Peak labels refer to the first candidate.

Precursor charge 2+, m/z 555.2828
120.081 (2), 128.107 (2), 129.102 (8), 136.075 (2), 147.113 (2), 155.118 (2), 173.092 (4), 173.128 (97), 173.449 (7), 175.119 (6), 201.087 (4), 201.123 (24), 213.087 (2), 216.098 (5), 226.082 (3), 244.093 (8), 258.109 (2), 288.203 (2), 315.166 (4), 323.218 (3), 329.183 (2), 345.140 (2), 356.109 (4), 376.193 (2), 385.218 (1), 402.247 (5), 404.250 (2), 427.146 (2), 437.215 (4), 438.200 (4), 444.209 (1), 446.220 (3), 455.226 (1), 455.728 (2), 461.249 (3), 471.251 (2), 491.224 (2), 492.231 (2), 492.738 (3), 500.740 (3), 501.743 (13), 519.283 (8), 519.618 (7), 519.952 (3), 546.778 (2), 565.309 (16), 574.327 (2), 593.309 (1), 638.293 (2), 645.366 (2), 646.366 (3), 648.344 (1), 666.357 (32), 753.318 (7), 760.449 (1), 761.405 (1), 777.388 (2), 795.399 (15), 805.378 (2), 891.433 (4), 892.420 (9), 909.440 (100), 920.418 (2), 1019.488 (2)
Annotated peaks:
| m/z | ion |
|---|---|
| 175.12 | y_1 +R |
| 288.20 | y_2 +I |
| 402.25 | y_3 +N |
| 565.31 | y_4 +Y |
| 666.36 | y_5 +T |
| 795.40 | y_6 +E |
| 909.44 | y_7 +N |
| 455.23 | y_7²⁺ |
| 201.12 | b_2 +TV |
| 315.17 | b_3 +N |
| 444.21 | b_4 +E |
| 385.22 | y_3-NH3 |
| 648.34 | y_5-H2O |
| 777.39 | y_6-H2O |
| 891.43 | y_7-H2O |
| 892.42 | y_7-NH3 |
| 446.22 | y_7-H2O²⁺ |
| 173.13 | a_2 |
| 216.10 | internal NE-CO |
| 226.08 | internal NE-H2O |
| 244.09 | internal NE |
| 345.14 | internal NET |
| 136.08 | imm Y |
| 455.73 | y_7²⁺ 13C |
Candidate peptides: {"TVNETYNIR": "almost certain"}
Mass error: -0.2 ppm; Measured neutral mass: 1108.551 Da; Stretches of unproven order: T1-V2

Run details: Conditions of this sample: material: cell lysate; treatment: vehicle (DMSO); time: 4 h. enzyme=trypsin. The instrument was Orbitrap Fusion.